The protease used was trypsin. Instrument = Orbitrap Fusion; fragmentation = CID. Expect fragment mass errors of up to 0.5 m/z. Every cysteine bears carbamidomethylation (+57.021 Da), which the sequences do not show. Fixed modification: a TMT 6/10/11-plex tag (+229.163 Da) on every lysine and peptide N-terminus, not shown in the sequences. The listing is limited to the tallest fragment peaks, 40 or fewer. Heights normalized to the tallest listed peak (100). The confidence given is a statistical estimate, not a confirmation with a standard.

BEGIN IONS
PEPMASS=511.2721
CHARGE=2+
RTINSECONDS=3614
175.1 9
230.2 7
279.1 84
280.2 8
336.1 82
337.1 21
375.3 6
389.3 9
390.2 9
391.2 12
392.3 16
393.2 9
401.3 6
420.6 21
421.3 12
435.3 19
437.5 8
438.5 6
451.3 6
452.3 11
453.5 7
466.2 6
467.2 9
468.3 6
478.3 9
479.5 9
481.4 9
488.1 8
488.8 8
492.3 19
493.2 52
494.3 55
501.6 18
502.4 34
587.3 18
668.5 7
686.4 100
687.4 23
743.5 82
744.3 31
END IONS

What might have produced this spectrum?
VEEVGPY
Probability: 0.85
Competing matches: -

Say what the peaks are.
279.1 (y2), 336.1 (y3), 435.3 (y4), 502.4 (prec-H2O^2), 587.3 (b3), 668.5 (b4-H2O), 686.4 (b4), 687.4 (b4 isotope), 743.5 (b5), 744.3 (b5 isotope)

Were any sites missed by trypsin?
There are none.

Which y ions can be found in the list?
y2, y3 and y4.